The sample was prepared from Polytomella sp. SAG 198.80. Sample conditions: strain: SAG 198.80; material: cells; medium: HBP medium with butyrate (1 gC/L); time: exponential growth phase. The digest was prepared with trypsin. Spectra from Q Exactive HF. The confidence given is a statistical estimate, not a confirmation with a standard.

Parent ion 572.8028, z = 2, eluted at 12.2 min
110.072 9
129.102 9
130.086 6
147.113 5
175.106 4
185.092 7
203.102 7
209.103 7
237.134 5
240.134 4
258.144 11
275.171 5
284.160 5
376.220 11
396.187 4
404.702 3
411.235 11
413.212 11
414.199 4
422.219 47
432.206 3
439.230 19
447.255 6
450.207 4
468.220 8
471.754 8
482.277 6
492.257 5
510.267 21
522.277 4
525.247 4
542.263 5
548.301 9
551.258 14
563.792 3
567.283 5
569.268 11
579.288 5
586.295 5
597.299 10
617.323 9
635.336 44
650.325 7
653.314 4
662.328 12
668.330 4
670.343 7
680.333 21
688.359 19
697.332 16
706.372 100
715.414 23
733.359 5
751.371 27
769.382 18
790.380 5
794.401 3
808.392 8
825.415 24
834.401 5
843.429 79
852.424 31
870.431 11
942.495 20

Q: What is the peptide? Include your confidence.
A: TTVHASTATQK (99%)

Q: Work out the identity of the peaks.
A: y1 (147.11) | y2 (275.17) | y3 (376.22) | y4 (447.26) | y5 (548.30) | y6 (635.34) | y7 (706.37) | y8 (843.43) | y8^2+ (422.22) | y9 (942.50) | y9^2+ (471.75) | y10^2+ (522.28) | b2 (203.10) | b4 (439.23) | b5 (510.27) | b6 (597.30) | b8 (769.38) | b9 (870.43) | y1-H2O (129.10) | y1-NH3 (130.09) | y2-NH3 (258.14) | y6-H2O (617.32) | y7-H2O (688.36) | y8-H2O (825.42) | y8-H2O^2+ (413.21) | b2-H2O (185.09) | b3-H2O (284.16) | b5-H2O (492.26) | b6-H2O (579.29) | b7-H2O (680.33) | b8-H2O (751.37) | b9-H2O (852.42) | a2 (175.11) | a4 (411.24) | p-H2O^2+ (563.79) | HA internal (209.10) | VH internal (237.13) | imm H (110.07)

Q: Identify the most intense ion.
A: The identity of the m/z 706.372 peak is y7: the last 7 residues (ASTATQK), charge 1+.

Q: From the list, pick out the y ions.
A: y1, y2, y3, y4, y5, y6, y7, y8, y9 and y10.

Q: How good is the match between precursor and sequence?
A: The error is +2.3 ppm, given a calculated m/z of 572.8015.

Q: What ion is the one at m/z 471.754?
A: Assignment for m/z 471.754: y9^2+, i.e. the last 9 residues (VHASTATQK), charge 2+.